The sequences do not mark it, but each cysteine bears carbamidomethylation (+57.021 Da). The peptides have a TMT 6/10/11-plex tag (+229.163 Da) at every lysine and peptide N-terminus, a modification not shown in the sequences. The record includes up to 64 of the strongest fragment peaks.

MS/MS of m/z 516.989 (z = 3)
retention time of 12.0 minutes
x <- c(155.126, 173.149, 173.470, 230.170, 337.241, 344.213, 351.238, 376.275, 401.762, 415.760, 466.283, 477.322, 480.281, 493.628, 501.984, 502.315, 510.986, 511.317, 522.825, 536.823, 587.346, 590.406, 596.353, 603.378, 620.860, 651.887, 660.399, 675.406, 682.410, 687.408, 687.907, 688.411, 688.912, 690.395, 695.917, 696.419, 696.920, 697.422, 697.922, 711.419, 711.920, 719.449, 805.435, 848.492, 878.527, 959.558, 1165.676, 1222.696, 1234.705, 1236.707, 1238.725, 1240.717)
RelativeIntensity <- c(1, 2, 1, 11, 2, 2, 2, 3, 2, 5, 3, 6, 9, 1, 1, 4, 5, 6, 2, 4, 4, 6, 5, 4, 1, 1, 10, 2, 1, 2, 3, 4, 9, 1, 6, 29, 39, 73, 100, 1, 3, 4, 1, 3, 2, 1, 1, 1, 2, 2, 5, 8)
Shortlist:
1. NKEELTK (almost certain, 99%)
Modifications: only the fixed ones
Monoisotopic mass: 1547.9491 Da
Intensity explained: 19%
Backbone bonds with an ion: 6 of 6
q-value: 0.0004
Source protein: Dolichyl-diphosphooligosaccharide--protein glycosyltransferase subunit STT3 (CTHT_0009650, G0S0D7)
Taxon: Chaetomium thermophilum
Order not fixed by the main ion series: none
Peak annotations: 376.275: y1 | 477.322: y2 | 590.406: y3 | 719.449: y4 | 848.492: y5 | 603.378: y6(2+) | 344.213: b1 | 351.238: b2(2+) | 415.760: b3(2+) | 959.558: b4 | 480.281: b4(2+) | 536.823: b5(2+) | 587.346: b6(2+) | 510.986: prec-H2O(3+) | 511.317: prec-NH3(3+) | 230.170: cleaved tag

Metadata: The sample analysed here came from Thermochaetoides thermophila. The sample: strain: CGMCC 3.17990; material: mycelium; medium: CCM medium; time: 3 days growth; temperature: 30, 50 and 55 °C mixed in one TMT set; fraction: 2. Proteolysis was carried out with trypsin. Setup: Q Exactive Plus, HCD.